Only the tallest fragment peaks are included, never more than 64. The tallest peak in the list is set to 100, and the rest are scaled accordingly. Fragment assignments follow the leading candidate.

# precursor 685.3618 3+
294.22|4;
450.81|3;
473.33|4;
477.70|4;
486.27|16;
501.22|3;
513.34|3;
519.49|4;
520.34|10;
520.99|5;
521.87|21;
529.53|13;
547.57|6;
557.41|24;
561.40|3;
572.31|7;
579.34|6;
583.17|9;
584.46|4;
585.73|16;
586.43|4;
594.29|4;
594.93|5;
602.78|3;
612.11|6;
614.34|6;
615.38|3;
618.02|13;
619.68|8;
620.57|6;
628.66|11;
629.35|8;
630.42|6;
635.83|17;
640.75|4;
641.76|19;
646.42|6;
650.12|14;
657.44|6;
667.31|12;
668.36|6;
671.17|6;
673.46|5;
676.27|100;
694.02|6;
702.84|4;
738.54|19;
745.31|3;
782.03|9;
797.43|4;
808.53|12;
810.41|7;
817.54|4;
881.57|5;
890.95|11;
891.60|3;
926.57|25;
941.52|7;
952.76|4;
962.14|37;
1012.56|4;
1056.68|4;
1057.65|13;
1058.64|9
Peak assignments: y6 at 579.34 | y7 +A at 650.12 | y8 +F at 797.43 | y10 +GS at 941.52 | y11 +A at 1012.56 | b7^2 at 486.27 | b9^2 +AA at 557.41 | b10^2 +G at 585.73 | b11^2 +S at 629.35 | b13^2 +FA at 738.54 | b14^2 +S at 782.03 | b16^2 +AF at 890.95 | b17^2 +A at 926.57 | b18^2 +A at 962.14 | y6-H2O at 561.40 | b15-H2O^2 at 808.53
Suggested sequence: [TMT6plex]-LSDLQNAAAGSFASAFAAL
Probability: 90%
Monoisotopic mass: 2053.0683 Da
Bond coverage: 11 of 18
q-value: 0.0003
From protein: Mitochondrial ornithine transporter 1 (Slc25a15, A0A0G2K309)
Organism: Rattus norvegicus
Measured neutral mass: 2053.064 Da

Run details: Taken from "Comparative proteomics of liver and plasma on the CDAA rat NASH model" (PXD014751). Organism of origin: Rattus norvegicus. Rats were fed a choline-deficient L-amino acid-defined (CDAA) diet with cholesterol to induce NASH or a choline-supplemented (CSAA) control diet, and liver and plasma were profiled by TMT proteomics at 12 weeks to find fibrosis-predictive plasma biomarkers. Healthy and diseased animals were distributed equally across TMT plexes, and the results were integrated with liver RNA-Seq and histology. Experimental condition: strain: Han Wistar (RjHan:WI); time: 12 weeks on diet; diet: CDAA and CSAA animals mixed in one TMT plex. Proteolysis: trypsin. The mass spectrometer used was Orbitrap Fusion Lumos, with CID as the fragmentation method. Expect fragment mass errors of up to 0.5 m/z.